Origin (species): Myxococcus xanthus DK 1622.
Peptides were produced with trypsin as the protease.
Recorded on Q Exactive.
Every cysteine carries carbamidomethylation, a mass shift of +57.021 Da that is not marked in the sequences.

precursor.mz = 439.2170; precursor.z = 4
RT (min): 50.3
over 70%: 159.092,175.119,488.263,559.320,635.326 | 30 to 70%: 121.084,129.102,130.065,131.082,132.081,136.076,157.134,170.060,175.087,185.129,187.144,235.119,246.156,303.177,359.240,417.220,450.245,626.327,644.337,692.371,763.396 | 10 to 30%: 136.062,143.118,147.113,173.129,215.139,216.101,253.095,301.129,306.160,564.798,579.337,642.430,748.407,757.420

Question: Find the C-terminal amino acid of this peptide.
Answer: That is arginine (R).

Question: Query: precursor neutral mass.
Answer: The value is 1752.839 Da, the product of (m/z − 1.00728) and 4.

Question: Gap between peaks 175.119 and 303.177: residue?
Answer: A difference of 128.058 is observed; it matches glutamine (Q), residue mass 128.059.

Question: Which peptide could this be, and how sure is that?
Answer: FWEYHDKLFANQR (confident)

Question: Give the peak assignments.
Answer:
y1 175.119
y5 635.326
imm. W 159.092
y3 417.220
imm. Y 136.076
y2 303.177
a2 306.160
y9^2 564.798
y6 748.407

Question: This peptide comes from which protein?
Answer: DSBA-like thioredoxin domain protein (MXAN_3206, Q1D7G6), residues 452 to 464.

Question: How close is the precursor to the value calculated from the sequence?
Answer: Computed m/z 439.2166, giving +0.9 ppm error.

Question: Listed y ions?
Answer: y1, y2, y3, y5, y6 and y9.